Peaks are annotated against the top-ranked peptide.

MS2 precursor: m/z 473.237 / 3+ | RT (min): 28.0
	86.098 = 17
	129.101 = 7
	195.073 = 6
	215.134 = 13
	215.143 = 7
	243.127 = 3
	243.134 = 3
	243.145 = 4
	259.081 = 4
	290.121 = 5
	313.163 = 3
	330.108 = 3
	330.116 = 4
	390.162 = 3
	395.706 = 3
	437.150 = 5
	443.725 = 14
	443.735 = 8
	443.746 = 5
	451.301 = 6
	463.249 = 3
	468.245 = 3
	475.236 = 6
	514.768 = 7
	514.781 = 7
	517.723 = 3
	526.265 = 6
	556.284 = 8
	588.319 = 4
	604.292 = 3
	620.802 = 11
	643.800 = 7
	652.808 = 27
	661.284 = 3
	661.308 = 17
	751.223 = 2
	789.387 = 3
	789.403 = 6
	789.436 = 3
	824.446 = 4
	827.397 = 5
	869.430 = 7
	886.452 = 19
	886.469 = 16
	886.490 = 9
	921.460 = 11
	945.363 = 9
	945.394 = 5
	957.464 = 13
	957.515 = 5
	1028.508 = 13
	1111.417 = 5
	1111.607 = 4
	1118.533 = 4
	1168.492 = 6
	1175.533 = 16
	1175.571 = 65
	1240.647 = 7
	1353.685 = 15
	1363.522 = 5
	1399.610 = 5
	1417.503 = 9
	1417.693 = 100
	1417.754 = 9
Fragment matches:
- 604.292: y4
- 661.308: y5
- 789.403: y6
- 886.452: y7
- 443.735: y7++
- 1028.508: y9
- 514.768: y9++
- 1175.571: y10
- 652.808: y11++
- 243.134: b2
- 390.162: b3
- 869.430: y7-NH3
- 643.800: y11-H2O++
- 468.245: b5-CH4SO
- 215.143: a2
- 1417.693: p
- 526.265: int. PKGQD
- 86.098: imm(L/I)
Candidates, best first: {"LEM(ox)AAPKGQDRW": 0.99}
Modified residues: oxidation on M3 | Elemental formula: C61H96N18O19S | Calculated monoisotopic mass: 1416.6820 Da | Explained intensity: 52% | Bonds covered: 7 of 11 | Neutral mass: 1416.689 Da | Order not shown by the fragments: Q9-W12

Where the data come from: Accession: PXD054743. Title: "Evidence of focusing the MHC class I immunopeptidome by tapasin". The sample was sourced from Homo sapiens. Recorded for this sample: strain: LCL 721.220; material: B-lymphoblast cell line; genotype: HLA-B*44:02 with tapasin; extract: MHC class I immunoaffinity purified peptides, acid eluted; fraction: 5. Protease treatment was omitted before the peptides were measured. The instrument in this experiment was TripleTOF 5600.